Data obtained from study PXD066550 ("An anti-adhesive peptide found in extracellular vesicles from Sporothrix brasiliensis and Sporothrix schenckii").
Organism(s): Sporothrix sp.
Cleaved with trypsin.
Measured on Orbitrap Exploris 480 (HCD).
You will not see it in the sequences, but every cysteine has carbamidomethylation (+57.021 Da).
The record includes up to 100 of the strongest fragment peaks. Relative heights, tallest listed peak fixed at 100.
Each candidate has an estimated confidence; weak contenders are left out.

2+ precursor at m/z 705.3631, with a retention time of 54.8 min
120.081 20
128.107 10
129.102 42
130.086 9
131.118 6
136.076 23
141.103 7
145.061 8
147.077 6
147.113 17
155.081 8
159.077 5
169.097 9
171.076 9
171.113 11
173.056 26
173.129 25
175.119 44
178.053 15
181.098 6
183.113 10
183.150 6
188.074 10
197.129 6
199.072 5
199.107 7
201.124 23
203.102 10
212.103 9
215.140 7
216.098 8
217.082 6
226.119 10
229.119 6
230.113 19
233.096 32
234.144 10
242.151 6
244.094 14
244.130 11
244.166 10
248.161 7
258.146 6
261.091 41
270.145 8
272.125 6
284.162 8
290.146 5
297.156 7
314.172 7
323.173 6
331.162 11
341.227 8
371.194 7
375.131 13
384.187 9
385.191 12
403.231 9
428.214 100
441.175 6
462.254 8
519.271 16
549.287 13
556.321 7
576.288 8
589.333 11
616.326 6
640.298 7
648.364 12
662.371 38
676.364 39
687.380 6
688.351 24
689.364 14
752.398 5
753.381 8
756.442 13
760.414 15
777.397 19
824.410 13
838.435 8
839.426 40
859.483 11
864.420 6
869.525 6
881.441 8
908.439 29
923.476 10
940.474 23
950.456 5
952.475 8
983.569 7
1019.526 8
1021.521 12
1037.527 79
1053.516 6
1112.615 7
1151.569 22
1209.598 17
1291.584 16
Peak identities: y1-H2O 129.102, y1-NH3 130.086, y1 147.113, a2 173.129, b2-H2O 183.113, b2 201.124, y2-H2O 258.146, b3-H2O 270.145, b4-H2O 371.194, y4 462.254, y5 549.287, y7 777.397, y8 908.439, y9 1021.521, y11 1209.598
ID: VTSTLMEVSSVEK (99%)
Modified residues: none
Formula: C59H104N14O23S
Monoisotopic mass: 1408.7119 Da
Mass error: -0.2 ppm
Explained intensity: 17%
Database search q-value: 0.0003
Precursor neutral mass: 1408.712 Da
Residues the ladder does not order: V1-T2, S3-T4, E7-V8, S10-E12